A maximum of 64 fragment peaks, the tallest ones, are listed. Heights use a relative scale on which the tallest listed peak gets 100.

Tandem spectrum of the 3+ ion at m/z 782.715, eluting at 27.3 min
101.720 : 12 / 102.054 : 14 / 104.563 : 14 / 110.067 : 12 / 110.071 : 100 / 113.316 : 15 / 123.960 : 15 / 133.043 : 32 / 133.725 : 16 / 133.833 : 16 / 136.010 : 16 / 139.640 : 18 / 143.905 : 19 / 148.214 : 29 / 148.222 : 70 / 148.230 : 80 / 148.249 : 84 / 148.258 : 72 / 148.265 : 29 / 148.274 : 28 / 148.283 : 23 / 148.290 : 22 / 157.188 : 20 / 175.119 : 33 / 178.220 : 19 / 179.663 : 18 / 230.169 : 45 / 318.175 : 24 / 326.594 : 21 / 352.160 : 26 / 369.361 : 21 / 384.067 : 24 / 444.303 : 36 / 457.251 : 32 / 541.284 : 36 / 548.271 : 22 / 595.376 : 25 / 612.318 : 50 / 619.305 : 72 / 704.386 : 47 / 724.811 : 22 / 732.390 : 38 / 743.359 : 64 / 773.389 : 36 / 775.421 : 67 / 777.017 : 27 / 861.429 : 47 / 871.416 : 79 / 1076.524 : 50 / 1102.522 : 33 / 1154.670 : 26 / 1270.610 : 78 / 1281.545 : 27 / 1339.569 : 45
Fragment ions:
175.119  y1
457.251  y4
773.389  y8
1102.522  y12
1270.610  y14
743.359  y16^2
548.271  b3
619.305  b4
732.390  b5
861.429  b6
1076.524  b8
102.054  imm(E)
133.043  imm(C(cam))
230.169  cleaved tag
Proposed peptide: [TMT6plex]-ASC[Carbamidomethyl]ALESQPAGGSQGSTAPQGR 0.90
Modifications: a TMT 6/10/11-plex tag on the N-terminus and carbamidomethylation on C3; Molecular formula: C91[13C]4H157N30[15N]O36S; Monoisotopic mass: 2345.1233 Da; Intensity explained: 31%; Backbone bonds with an ion: 9 of 21; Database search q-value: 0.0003; Protein match: A-kinase anchor protein 2 C-terminal domain-containing protein (PALM2AKAP2, A0ABI7WIE6); Organism: Felis catus; Observed mass: 2345.123 Da; Residues whose order the peaks leave open: A1-C3, S7-Q8, P9-A10, G11-Q14, G15-A18, P19-G21

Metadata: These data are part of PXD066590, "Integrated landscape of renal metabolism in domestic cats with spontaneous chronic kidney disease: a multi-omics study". Sample origin: Felis catus. The sample: material: kidney cortex. The proteins were cleaved with trypsin. Instrument of acquisition: Orbitrap Fusion Lumos.